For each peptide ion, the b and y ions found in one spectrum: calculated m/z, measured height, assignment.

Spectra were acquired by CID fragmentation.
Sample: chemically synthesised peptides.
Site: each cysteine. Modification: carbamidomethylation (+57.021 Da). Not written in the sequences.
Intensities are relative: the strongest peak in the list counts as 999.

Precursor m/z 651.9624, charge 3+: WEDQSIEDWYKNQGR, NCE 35
```
232.140 ... 9 [y2]
301.672 ... 15 [y5²⁺]
316.129 ... 65 [b2]
360.199 ... 10 [y3]
383.204 ... 20 [y6²⁺]
431.156 ... 31 [b3]
474.242 ... 169 [y4]
476.243 ... 88 [y7²⁺]
533.757 ... 119 [y8²⁺]
559.215 ... 22 [b4]
598.278 ... 224 [y9²⁺]
602.337 ... 32 [y5]
646.247 ... 46 [b5]
654.820 ... 8 [y10²⁺]
698.336 ... 209 [y11²⁺]
759.331 ... 9 [b6]
762.365 ... 127 [y12²⁺]
765.400 ... 28 [y6]
819.879 ... 999 [y13²⁺]
861.873 ... 1 [b13²⁺]
884.400 ... 203 [y14²⁺]
888.373 ... 3 [b7]
890.384 ... 9 [b14²⁺]
951.480 ... 11 [y7]
1003.400 ... 8 [b8]
1066.506 ... 4 [y8]
1189.480 ... 5 [b9]
```

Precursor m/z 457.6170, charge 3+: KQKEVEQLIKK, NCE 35
```
129.084 ... 60 [b2²⁺]
138.108 ... 3 [y2²⁺]
147.113 ... 158 [y1]
193.132 ... 1 [b3²⁺]
194.650 ... 2 [y3²⁺]
251.192 ... 10 [y4²⁺]
257.161 ... 101 [b2]
275.208 ... 80 [y2]
307.187 ... 109 [b5²⁺]
315.221 ... 82 [y5²⁺]
371.708 ... 133 [b6²⁺]
379.742 ... 41 [y6²⁺]
385.256 ... 46 [b3]
388.292 ... 185 [y3]
429.276 ... 157 [y7²⁺]
435.738 ... 184 [b7²⁺]
492.280 ... 110 [b8²⁺]
501.376 ... 184 [y4]
514.298 ... 46 [b4]
548.822 ... 316 [b9²⁺]
557.845 ... 328 [y9²⁺]
612.869 ... 475 [b10²⁺]
613.367 ... 999 [b5]
621.874 ... 670 [y10²⁺]
629.434 ... 134 [y5]
742.409 ... 60 [b6]
758.477 ... 48 [y6]
857.545 ... 16 [y7]
870.468 ... 19 [b7]
983.552 ... 34 [b8]
986.588 ... 30 [y8]
1096.636 ... 106 [b9]
1114.683 ... 3 [y9]
```

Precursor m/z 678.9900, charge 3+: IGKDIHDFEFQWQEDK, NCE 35
```
196.095 ... 3 [y3²⁺]
260.124 ... 11 [y4²⁺]
262.140 ... 124 [y2]
264.163 ... 7 [b5²⁺]
299.208 ... 35 [b3]
332.692 ... 65 [b6²⁺]
353.164 ... 28 [y5²⁺]
390.206 ... 235 [b7²⁺]
391.182 ... 103 [y3]
414.235 ... 300 [b4]
417.193 ... 26 [y6²⁺]
463.740 ... 231 [b8²⁺]
490.727 ... 115 [y7²⁺]
519.241 ... 275 [y4]
527.319 ... 91 [b5]
528.261 ... 465 [b9²⁺]
555.249 ... 48 [y8²⁺]
601.796 ... 520 [b10²⁺]
628.783 ... 79 [y9²⁺]
664.378 ... 289 [b6]
665.825 ... 422 [b11²⁺]
686.296 ... 10 [y10²⁺]
705.320 ... 853 [y5]
754.826 ... 196 [y11²⁺]
758.865 ... 344 [b12²⁺]
779.405 ... 183 [b7]
811.368 ... 801 [y12²⁺]
822.894 ... 282 [b13²⁺]
833.379 ... 374 [y6]
868.881 ... 180 [y13²⁺]
887.415 ... 471 [b14²⁺]
926.473 ... 73 [b8]
932.929 ... 302 [y14²⁺]
944.929 ... 431 [b15²⁺]
961.439 ... 999 [y15²⁺]
980.447 ... 668 [y7]
1055.516 ... 164 [b9]
1109.490 ... 243 [y8]
1202.584 ... 62 [b10]
1256.558 ... 176 [y9]
1330.643 ... 46 [b11]
1371.585 ... 180 [y10]
1508.644 ... 8 [y11]
1516.722 ... 8 [b12]
1621.728 ... 5 [y12]
1736.755 ... 1 [y13]
```

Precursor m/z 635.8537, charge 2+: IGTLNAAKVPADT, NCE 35
```
171.113 ... 1 [b2]
235.092 ... 21 [y2]
272.160 ... 21 [b3]
306.130 ... 6 [y3]
351.195 ... 2 [y7²⁺]
385.232 ... 89 [b8²⁺]
385.245 ... 89 [b4]
403.182 ... 714 [y4]
434.766 ... 2 [b9²⁺]
443.735 ... 3 [y9²⁺]
483.293 ... 15 [b10²⁺]
499.287 ... 28 [b5]
500.277 ... 9 [y10²⁺]
502.251 ... 106 [y5]
518.811 ... 27 [b11²⁺]
550.801 ... 12 [y11²⁺]
570.325 ... 44 [b6]
576.325 ... 365 [b12²⁺]
579.312 ... 12 [y12²⁺]
630.346 ... 10 [y6]
641.362 ... 10 [b7]
701.383 ... 184 [y7]
769.457 ... 97 [b8]
772.420 ... 99 [y8]
868.525 ... 999 [b9]
886.463 ... 160 [y9]
965.578 ... 4 [b10]
999.547 ... 18 [y10]
1036.615 ... 51 [b11]
1100.595 ... 4 [y11]
1151.642 ... 11 [b12]
1157.616 ... 6 [y12]
```

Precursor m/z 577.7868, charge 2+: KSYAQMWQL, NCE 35
```
216.134 ... 19 [b2]
260.160 ... 115 [y2]
355.171 ... 5 [b6²⁺]
379.198 ... 36 [b3]
446.240 ... 359 [y3]
448.210 ... 219 [b7²⁺]
450.235 ... 121 [b4]
512.239 ... 999 [b8²⁺]
705.339 ... 42 [y5]
709.334 ... 206 [b6]
776.376 ... 28 [y6]
895.413 ... 320 [b7]
939.439 ... 7 [y7]
1023.472 ... 149 [b8]
1026.471 ... 5 [y8]
```

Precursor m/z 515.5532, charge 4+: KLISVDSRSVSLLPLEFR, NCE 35
```
175.119 ... 7 [y1]
226.119 ... 1 [y3²⁺]
242.186 ... 2 [b2]
271.189 ... 3 [b5²⁺]
300.515 ... 1 [b8³⁺]
322.187 ... 23 [y2]
328.703 ... 3 [b6²⁺]
331.187 ... 618 [y5²⁺]
355.270 ... 2 [b3]
362.549 ... 1 [b10³⁺]
372.219 ... 11 [b7²⁺]
387.729 ... 18 [y6²⁺]
391.559 ... 3 [b11³⁺]
429.254 ... 20 [b12³⁺]
439.594 ... 7 [y11³⁺]
442.302 ... 4 [b4]
444.271 ... 4 [y7²⁺]
450.269 ... 3 [b8²⁺]
451.230 ... 64 [y3]
499.300 ... 59 [b14³⁺]
506.947 ... 22 [y13³⁺]
536.994 ... 16 [b15³⁺]
537.321 ... 16 [y9²⁺]
541.371 ... 4 [b5]
543.319 ... 8 [b10²⁺]
564.314 ... 40 [y4]
568.981 ... 4 [y15³⁺]
580.008 ... 8 [b16³⁺]
580.837 ... 14 [y10²⁺]
586.835 ... 30 [b11²⁺]
606.676 ... 5 [y16³⁺]
643.377 ... 735 [b12²⁺]
644.370 ... 150 [y17³⁺]
656.398 ... 13 [b6]
661.367 ... 406 [y5]
699.919 ... 999 [b13²⁺]
743.430 ... 5 [b7]
748.446 ... 7 [b14²⁺]
774.451 ... 4 [y6]
809.452 ... 1 [y14²⁺]
852.968 ... 1 [y15²⁺]
869.509 ... 1 [b16²⁺]
887.535 ... 1 [y7]
899.531 ... 1 [b8]
909.510 ... 1 [y16²⁺]
974.567 ... 1 [y8]
1073.635 ... 1 [y9]
1285.747 ... 1 [b12]
```

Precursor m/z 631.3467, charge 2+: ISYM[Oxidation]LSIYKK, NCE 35
```
201.123 ... 61 [b2]
275.208 ... 89 [y2]
319.697 ... 22 [y5²⁺]
364.187 ... 42 [b3]
376.239 ... 14 [y6²⁺]
438.271 ... 233 [y3]
449.757 ... 44 [y7²⁺]
511.222 ... 240 [b4]
531.289 ... 999 [y8²⁺]
551.355 ... 159 [y4]
558.294 ... 68 [b9²⁺]
574.805 ... 794 [y9²⁺]
624.306 ... 73 [b5]
638.387 ... 265 [y5]
711.338 ... 52 [b6]
751.471 ... 362 [y6]
824.422 ... 76 [b7]
898.507 ... 265 [y7]
987.486 ... 94 [b8]
1061.570 ... 249 [y8]
1115.581 ... 150 [b9]
1148.602 ... 105 [y9]
```

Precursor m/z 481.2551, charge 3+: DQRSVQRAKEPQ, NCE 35
```
147.076 ... 131 [y1]
244.093 ... 447 [b2]
244.117 ... 447 [b4²⁺]
244.129 ... 447 [y2]
251.137 ... 7 [y4²⁺]
364.706 ... 15 [y6²⁺]
373.172 ... 14 [y3]
400.194 ... 178 [b3]
471.249 ... 82 [b8²⁺]
487.226 ... 33 [b4]
501.267 ... 7 [y4]
521.786 ... 46 [y9²⁺]
535.297 ... 542 [b9²⁺]
572.304 ... 64 [y5]
586.294 ... 159 [b5]
599.818 ... 999 [b10²⁺]
599.836 ... 999 [y10²⁺]
648.344 ... 303 [b11²⁺]
714.353 ... 31 [b6]
728.405 ... 6 [y6]
870.454 ... 5 [b7]
955.532 ... 16 [y8]
```

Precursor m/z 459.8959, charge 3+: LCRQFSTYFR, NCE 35
```
175.119 ... 23 [y1]
215.615 ... 13 [b3²⁺]
243.129 ... 39 [y3²⁺]
274.122 ... 90 [b2]
279.644 ... 100 [b4²⁺]
293.653 ... 70 [y4²⁺]
322.187 ... 271 [y2]
337.169 ... 49 [y5²⁺]
353.179 ... 417 [b5²⁺]
396.695 ... 359 [b6²⁺]
410.703 ... 44 [y6²⁺]
430.223 ... 71 [b3]
474.732 ... 9 [y7²⁺]
485.251 ... 626 [y3]
528.750 ... 44 [b8²⁺]
552.783 ... 787 [y8²⁺]
558.282 ... 122 [b4]
586.298 ... 999 [y4]
602.284 ... 13 [b9²⁺]
632.798 ... 986 [y9²⁺]
673.330 ... 673 [y5]
705.350 ... 138 [b5]
792.382 ... 65 [b6]
820.399 ... 46 [y6]
893.430 ... 20 [b7]
948.457 ... 3 [y7]
```

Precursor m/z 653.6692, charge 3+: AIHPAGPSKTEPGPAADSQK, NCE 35
```
239.119 ... 1 [y4²⁺]
245.642 ... 1 [b5²⁺]
275.171 ... 2 [y2]
310.156 ... 2 [y6²⁺]
322.187 ... 340 [b3]
358.682 ... 45 [y7²⁺]
362.203 ... 95 [y3]
366.195 ... 3 [b8²⁺]
387.193 ... 7 [y8²⁺]
419.240 ... 6 [b4]
430.243 ... 11 [b9²⁺]
435.719 ... 203 [y9²⁺]
477.230 ... 23 [y4]
480.767 ... 24 [b10²⁺]
490.277 ... 33 [b5]
500.241 ... 3 [y10²⁺]
545.288 ... 294 [b11²⁺]
547.299 ... 44 [b6]
548.267 ... 28 [y5]
550.765 ... 4 [y11²⁺]
593.814 ... 26 [b12²⁺]
619.305 ... 7 [y6]
622.325 ... 26 [b13²⁺]
644.352 ... 7 [b7]
658.328 ... 3 [y13²⁺]
706.854 ... 69 [y14²⁺]
716.357 ... 70 [y7]
731.383 ... 25 [b8]
735.365 ... 118 [y15²⁺]
741.889 ... 24 [b16²⁺]
770.884 ... 67 [y16²⁺]
773.379 ... 49 [y8]
799.402 ... 83 [b17²⁺]
819.410 ... 999 [y17²⁺]
842.918 ... 11 [b18²⁺]
859.478 ... 51 [b9]
870.432 ... 436 [y9]
887.940 ... 32 [y18²⁺]
906.947 ... 25 [b19²⁺]
944.482 ... 1 [y19²⁺]
960.526 ... 4 [b10]
999.474 ... 22 [y10]
1089.569 ... 104 [b11]
1100.522 ... 27 [y11]
1186.621 ... 1 [b12]
1228.617 ... 2 [y12]
1243.643 ... 3 [b13]
1412.702 ... 2 [y14]
1469.723 ... 2 [y15]
1540.760 ... 1 [y16]
```

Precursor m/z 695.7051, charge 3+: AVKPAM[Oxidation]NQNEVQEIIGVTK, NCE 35
```
234.152 ... 2 [b5²⁺]
248.160 ... 151 [y2]
299.208 ... 72 [b3]
347.229 ... 57 [y3]
364.692 ... 18 [b7²⁺]
380.234 ... 14 [y7²⁺]
396.261 ... 3 [b4]
404.250 ... 426 [y4]
428.721 ... 36 [b8²⁺]
444.263 ... 146 [y8²⁺]
467.298 ... 53 [b5]
485.742 ... 100 [b9²⁺]
493.798 ... 130 [y9²⁺]
517.334 ... 312 [y5]
550.264 ... 474 [b10²⁺]
558.319 ... 74 [y10²⁺]
599.798 ... 493 [b11²⁺]
614.333 ... 116 [b6]
615.340 ... 65 [y11²⁺]
630.419 ... 291 [y6]
663.827 ... 251 [b12²⁺]
679.370 ... 133 [y12²⁺]
728.348 ... 222 [b13²⁺]
728.376 ... 222 [b7]
736.391 ... 76 [y13²⁺]
759.461 ... 488 [y7]
784.891 ... 237 [b14²⁺]
809.909 ... 33 [y14²⁺]
845.427 ... 46 [y15²⁺]
856.435 ... 97 [b8]
869.943 ... 117 [b16²⁺]
887.520 ... 999 [y8]
970.001 ... 90 [b18²⁺]
970.477 ... 187 [b9]
986.588 ... 527 [y9]
1099.520 ... 116 [b10]
1115.631 ... 99 [y10]
1198.589 ... 125 [b11]
1229.674 ... 91 [y11]
1326.647 ... 1 [b12]
```

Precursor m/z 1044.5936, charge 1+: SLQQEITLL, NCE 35
```
329.182 ... 2 [b3]
346.234 ... 1 [y3]
457.241 ... 15 [b4]
459.318 ... 1 [y4]
586.283 ... 54 [b5]
588.360 ... 9 [y5]
699.367 ... 182 [b6]
716.419 ... 10 [y6]
800.415 ... 206 [b7]
844.477 ... 13 [y7]
913.499 ... 999 [b8]
957.562 ... 1 [y8]
```

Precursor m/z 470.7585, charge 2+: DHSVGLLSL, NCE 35
```
132.102 ... 1 [y1]
219.134 ... 669 [y2]
220.100 ... 45 [b4²⁺]
253.093 ... 6 [b2]
305.153 ... 4 [b6²⁺]
332.218 ... 235 [y3]
340.125 ... 43 [b3]
361.695 ... 67 [b7²⁺]
405.211 ... 770 [b8²⁺]
413.245 ... 37 [y8²⁺]
439.194 ... 85 [b4]
445.302 ... 23 [y4]
496.215 ... 13 [b5]
502.324 ... 45 [y5]
601.392 ... 17 [y6]
609.299 ... 332 [b6]
688.424 ... 9 [y7]
722.383 ... 999 [b7]
809.415 ... 409 [b8]
```

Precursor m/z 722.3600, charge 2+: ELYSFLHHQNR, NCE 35
```
243.134 ... 87 [b2]
289.162 ... 97 [y2]
346.173 ... 87 [y5²⁺]
406.197 ... 31 [b3]
417.220 ... 211 [y3]
476.249 ... 95 [y7²⁺]
493.229 ... 35 [b4]
514.253 ... 2 [b8²⁺]
519.765 ... 206 [y8²⁺]
554.279 ... 744 [y4]
578.283 ... 28 [b9²⁺]
601.297 ... 342 [y9²⁺]
635.304 ... 15 [b10²⁺]
640.298 ... 70 [b5]
657.839 ... 112 [y10²⁺]
691.338 ... 999 [y5]
753.382 ... 15 [b6]
804.422 ... 310 [y6]
890.441 ... 259 [b7]
951.491 ... 150 [y7]
1027.500 ... 119 [b8]
1038.523 ... 152 [y8]
1155.558 ... 58 [b9]
1201.586 ... 60 [y9]
1269.601 ... 70 [b10]
1314.670 ... 19 [y10]
```